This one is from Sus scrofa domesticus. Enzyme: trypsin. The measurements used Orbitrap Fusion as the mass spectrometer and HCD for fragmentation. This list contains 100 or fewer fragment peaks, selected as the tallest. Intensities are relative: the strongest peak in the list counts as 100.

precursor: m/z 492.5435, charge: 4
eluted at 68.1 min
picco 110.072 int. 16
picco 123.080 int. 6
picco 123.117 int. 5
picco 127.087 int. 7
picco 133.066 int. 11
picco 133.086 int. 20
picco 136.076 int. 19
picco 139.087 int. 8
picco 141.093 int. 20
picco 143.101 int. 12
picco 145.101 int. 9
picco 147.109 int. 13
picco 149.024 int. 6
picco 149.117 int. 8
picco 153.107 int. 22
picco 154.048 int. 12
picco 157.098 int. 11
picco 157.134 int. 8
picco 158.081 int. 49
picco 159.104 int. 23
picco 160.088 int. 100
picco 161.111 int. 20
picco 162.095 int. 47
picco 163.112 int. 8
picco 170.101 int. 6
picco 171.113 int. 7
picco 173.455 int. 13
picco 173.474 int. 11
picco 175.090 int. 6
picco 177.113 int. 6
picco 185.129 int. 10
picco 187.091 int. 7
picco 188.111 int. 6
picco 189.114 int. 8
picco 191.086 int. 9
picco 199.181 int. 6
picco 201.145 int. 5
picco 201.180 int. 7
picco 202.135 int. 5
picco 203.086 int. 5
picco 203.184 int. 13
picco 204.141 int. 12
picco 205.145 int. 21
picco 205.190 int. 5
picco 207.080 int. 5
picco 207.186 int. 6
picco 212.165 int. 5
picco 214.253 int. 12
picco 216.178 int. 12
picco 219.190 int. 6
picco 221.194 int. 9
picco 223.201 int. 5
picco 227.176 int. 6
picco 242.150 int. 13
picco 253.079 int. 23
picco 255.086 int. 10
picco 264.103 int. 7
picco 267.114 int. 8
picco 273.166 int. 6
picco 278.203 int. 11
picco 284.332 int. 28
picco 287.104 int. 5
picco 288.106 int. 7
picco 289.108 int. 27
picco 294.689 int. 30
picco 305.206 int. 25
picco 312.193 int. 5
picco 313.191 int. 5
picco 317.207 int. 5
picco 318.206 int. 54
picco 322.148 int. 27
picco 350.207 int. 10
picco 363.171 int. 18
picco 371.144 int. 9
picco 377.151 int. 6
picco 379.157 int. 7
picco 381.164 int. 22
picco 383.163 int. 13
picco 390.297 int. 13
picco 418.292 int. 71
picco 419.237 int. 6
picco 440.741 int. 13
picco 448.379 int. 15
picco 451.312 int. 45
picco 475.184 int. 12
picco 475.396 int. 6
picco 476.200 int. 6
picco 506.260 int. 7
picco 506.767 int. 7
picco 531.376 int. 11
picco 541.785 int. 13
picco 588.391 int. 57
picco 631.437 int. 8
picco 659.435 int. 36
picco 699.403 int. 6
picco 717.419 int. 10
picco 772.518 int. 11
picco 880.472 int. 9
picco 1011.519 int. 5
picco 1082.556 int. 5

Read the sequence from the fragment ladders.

The precursor appears at m/z 492.5435 with charge 4+; its neutral mass is 1966.145 Da.

Reading from the C-terminal end, the y series starts at water plus a proton (19.018):
y1 451.312: +432.294 = K(+304.21)
y3 717.419: +266.107 = possibly E + H
y4 880.472: +163.053 = Y
y5 1011.519: +131.047 = M
y6 1082.556: +71.037 = A
Last y ion to MH+: 884.60 = a gap, not read here

b series from the N-terminal end, starting value H+ (1.007):
b1 418.292: +417.285 = L/I with the terminal +304.21
b2 531.376: +113.084 = L/I
b3 588.391: +57.015 = G
b4 659.435: +71.044 = A
b5 772.518: +113.083 = L/I

b 772.518 plus y 1082.556 differs from the neutral mass plus two protons by 113.09 = L/I

Sequence with mass gaps: (+304.21)-LLGALLAMY[gap 266.107]K(+304.21). L is written for L/I.

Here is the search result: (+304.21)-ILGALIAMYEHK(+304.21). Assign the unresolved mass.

- EH: calculated 266.102, observed 266.107
Total: 1966.154 Da calculated, 1966.145 Da from the precursor.

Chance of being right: 99%
Peaks accounted for:
451.312: y1
294.689: y2++
717.419: y3
880.472: y4
440.741: y4++
1011.519: y5
506.260: y5++
1082.556: y6
541.785: y6++
418.292: b1
531.376: b2
588.391: b3
659.435: b4
772.518: b5
699.403: y3-H2O
350.207: y3-H2O++
390.297: a1
631.437: a4
242.150: int(LGA)
110.072: immonium H
136.076: immonium Y